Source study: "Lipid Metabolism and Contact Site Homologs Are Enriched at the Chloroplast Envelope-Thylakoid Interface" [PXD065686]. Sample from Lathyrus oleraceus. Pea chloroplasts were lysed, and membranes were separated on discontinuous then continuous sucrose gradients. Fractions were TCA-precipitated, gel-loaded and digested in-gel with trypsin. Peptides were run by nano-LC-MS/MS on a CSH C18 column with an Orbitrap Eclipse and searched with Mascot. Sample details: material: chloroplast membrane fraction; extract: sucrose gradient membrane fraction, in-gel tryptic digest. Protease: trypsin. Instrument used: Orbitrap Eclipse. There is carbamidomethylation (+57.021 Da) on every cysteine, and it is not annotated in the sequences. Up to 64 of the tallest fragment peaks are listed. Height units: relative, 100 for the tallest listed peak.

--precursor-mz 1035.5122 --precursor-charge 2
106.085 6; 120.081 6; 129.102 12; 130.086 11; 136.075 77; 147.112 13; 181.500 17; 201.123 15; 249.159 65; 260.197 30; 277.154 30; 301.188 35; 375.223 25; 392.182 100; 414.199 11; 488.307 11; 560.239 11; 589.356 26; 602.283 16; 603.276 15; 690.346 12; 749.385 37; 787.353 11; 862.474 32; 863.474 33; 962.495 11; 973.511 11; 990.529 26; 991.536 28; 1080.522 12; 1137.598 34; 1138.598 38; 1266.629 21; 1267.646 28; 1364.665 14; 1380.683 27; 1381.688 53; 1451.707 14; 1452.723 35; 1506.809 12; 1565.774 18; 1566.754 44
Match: YLDLNANEFQLCTLDLK (99%)
Mods: only the fixed ones | Elemental formula: C92H144N22O30S | Calculated mass: 2069.0139 Da | Matched intensity: 69% | Bonds covered: 14 of 16 | Source protein: Protein SUPPRESSOR OF QUENCHING 1 (KIW84_030628, A0A9D4XT53) | Protein's organism: Pisum sativum
What each peak is: [(120.081, "imm. F"), (129.102, "y1-H2O"), (130.086, "y1-NH3"), (136.075, "imm. Y"), (147.112, "y1"), (249.159, "a2"), (260.197, "y2"), (277.154, "b2"), (375.223, "y3"), (392.182, "b3"), (414.199, "int. DLNA"), (488.307, "y4"), (589.356, "y5"), (602.283, "b5-NH3"), (690.346, "b6"), (749.385, "y6"), (862.474, "y7"), (863.474, "y7 M+1"), (973.511, "y8-NH3"), (990.529, "y8"), (991.536, "y8 M+1"), (1137.598, "y9"), (1138.598, "y9 M+1"), (1266.629, "y10"), (1380.683, "y11"), (1565.774, "y13")]